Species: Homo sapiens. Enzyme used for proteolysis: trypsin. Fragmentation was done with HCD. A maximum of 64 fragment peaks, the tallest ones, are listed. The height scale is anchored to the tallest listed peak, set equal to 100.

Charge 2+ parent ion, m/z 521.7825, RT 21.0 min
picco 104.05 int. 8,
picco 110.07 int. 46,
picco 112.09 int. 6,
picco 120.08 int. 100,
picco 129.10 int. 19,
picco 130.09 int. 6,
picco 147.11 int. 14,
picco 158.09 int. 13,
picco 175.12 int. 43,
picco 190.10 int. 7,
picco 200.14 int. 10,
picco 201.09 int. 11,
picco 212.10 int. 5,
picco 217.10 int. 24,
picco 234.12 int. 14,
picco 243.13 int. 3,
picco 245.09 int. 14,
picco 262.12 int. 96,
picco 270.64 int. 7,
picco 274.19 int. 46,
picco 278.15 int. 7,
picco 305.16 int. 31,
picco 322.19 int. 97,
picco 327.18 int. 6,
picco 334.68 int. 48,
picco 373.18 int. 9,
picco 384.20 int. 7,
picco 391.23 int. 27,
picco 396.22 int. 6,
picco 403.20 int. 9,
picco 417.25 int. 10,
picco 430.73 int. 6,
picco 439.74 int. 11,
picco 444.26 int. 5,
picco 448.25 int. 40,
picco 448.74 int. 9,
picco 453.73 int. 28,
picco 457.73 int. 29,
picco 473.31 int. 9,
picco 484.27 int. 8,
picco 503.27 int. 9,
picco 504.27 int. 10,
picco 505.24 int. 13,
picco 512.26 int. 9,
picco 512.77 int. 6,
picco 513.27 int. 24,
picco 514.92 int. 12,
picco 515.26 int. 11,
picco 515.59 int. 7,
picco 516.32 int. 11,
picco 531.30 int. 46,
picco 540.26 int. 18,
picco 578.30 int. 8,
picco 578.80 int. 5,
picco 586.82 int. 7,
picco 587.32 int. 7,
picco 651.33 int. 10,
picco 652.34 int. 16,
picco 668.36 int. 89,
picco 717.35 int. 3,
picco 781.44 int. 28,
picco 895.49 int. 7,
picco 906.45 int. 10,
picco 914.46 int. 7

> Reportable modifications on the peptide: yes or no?
No modifications to list.

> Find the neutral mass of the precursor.
Applying (m/z − 1.00728) × 2 yields 1041.550 Da.

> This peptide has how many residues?
8 residues.

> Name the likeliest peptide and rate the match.
  FNIHNNRK [99%]

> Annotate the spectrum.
{"147.11": "y1", "417.25": "y3", "531.30": "y4", "668.36": "y5", "334.68": "y5²⁺", "781.44": "y6", "391.23": "y6²⁺", "895.49": "y7", "448.25": "y7²⁺", "262.12": "b2", "512.26": "b4", "129.10": "y1-H2O", "130.09": "y1-NH3", "651.33": "y5-NH3", "439.74": "y7-NH3²⁺", "245.09": "b2-NH3", "234.12": "a2", "484.27": "a4", "512.77": "precursor-H2O²⁺", "513.27": "precursor-NH3²⁺", "110.07": "imm(H)", "112.09": "imm(R-NH3)", "120.08": "imm(F)"}

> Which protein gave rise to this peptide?
Zinc finger RNA-binding protein (ZFR, Q96KR1), residues 1042 to 1049.

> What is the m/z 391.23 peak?
For m/z 391.23, the assignment is y6²⁺: the last 6 residues (IHNNRK), charge 2+.

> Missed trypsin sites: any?
1 missed, following R7.

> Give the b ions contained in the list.
b2 and b4.